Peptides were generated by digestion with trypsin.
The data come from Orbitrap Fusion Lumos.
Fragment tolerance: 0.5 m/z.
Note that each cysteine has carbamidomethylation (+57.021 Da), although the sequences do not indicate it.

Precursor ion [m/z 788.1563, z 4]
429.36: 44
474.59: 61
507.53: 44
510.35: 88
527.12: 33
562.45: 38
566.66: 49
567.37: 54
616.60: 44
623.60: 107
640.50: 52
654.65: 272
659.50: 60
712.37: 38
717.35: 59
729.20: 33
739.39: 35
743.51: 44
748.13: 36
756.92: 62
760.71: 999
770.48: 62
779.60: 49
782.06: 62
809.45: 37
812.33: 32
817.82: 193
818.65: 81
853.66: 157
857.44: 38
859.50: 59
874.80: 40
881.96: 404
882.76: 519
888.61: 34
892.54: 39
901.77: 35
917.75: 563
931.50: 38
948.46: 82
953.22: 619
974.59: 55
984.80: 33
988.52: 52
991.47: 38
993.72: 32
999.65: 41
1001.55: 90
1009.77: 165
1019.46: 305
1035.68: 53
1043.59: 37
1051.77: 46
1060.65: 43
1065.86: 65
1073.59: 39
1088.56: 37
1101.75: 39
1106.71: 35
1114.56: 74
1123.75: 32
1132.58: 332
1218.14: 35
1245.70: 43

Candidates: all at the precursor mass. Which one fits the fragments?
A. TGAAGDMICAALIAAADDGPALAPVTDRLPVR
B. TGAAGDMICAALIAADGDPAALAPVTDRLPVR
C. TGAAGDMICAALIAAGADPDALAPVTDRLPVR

Selected: C, TGAAGDMICAALIAAGADPDALAPVTDRLPVR.

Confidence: near certain, 99%
Peaks accounted for:
* 640.50 = y5
* 1123.75 = y10
* 654.65 = y12(2+)
* 760.71 = y14(2+)
* 817.82 = y15(2+)
* 853.66 = y16(2+)
* 881.96 = y17(2+)
* 917.75 = y18(2+)
* 953.22 = y19(2+)
* 1009.77 = y20(2+)
* 1101.75 = y22(2+)
* 717.35 = b8
* 948.46 = b10
* 1019.46 = b11
* 510.35 = b11(2+)
* 1132.58 = b12
* 1245.70 = b13
* 1001.55 = b11-H2O
* 1114.56 = b12-H2O
* 623.60 = b13(2+) or y5-NH3